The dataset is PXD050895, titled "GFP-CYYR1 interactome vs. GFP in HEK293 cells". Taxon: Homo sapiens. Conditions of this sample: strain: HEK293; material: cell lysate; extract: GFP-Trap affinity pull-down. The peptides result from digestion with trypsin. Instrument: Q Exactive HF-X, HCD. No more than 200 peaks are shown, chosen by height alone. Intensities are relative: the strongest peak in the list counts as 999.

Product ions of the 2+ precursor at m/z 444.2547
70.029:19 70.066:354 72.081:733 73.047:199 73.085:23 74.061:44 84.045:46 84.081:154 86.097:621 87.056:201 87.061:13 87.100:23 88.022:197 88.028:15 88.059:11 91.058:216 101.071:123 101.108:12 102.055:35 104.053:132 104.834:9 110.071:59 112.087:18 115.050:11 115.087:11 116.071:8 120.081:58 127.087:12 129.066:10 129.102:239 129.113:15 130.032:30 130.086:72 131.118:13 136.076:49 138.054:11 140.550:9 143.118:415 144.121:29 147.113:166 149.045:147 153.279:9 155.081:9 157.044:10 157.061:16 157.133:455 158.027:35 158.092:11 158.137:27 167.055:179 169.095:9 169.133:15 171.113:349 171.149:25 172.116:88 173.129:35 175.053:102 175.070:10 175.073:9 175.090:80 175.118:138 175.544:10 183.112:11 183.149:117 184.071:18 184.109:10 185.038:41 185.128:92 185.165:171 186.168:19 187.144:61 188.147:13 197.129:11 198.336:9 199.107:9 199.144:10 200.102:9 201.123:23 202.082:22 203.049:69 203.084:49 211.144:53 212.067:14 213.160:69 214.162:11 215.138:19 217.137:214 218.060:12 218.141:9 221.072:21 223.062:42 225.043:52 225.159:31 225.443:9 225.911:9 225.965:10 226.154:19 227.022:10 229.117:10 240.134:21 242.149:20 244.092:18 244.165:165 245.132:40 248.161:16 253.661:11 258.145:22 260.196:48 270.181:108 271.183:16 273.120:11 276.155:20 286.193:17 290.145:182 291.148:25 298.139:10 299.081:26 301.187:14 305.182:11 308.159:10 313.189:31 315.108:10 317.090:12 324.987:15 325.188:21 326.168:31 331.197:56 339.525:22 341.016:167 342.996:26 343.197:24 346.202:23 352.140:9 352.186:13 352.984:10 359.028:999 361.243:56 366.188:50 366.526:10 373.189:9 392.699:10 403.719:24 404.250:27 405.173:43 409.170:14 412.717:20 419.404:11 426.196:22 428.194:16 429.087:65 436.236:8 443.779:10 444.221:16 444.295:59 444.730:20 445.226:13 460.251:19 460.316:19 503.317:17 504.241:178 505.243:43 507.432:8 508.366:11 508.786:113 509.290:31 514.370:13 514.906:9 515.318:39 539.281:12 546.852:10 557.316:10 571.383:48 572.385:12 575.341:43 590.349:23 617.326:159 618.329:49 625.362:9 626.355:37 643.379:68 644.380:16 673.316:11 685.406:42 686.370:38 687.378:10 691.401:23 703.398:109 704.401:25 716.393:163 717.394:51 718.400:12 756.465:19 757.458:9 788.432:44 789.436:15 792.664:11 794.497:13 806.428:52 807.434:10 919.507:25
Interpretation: MLQAISPK, moderate, 70%; else MLQALSPK, very low, 25%
These differ only by I and L, which have the same mass.
Measured neutral mass: 886.495 Da
Fragment ions, taking the likeliest candidate: 86.097: immonium L/I | 70.066: immonium P | 129.102: y1-18 | 217.137: a2 | 147.113: y1 | 244.165: y2 | 84.081: immonium K-17 | 104.053: immonium M | 101.071: immonium Q | 130.086: y1-17 | 643.379: y6 | 331.197: y3 | 84.045: immonium Q-17 | 245.132: b2 | 515.318: y5 | 626.355: y6-17 | 313.189: y3-18 | 87.100: immonium L/I isotope | 226.154: y2-18 | 756.465: y7 | 644.380: y6 isotope | 101.108: immonium K | 557.316: b5 | 373.189: b3 | 625.362: y6-18 | 218.141: a2 isotope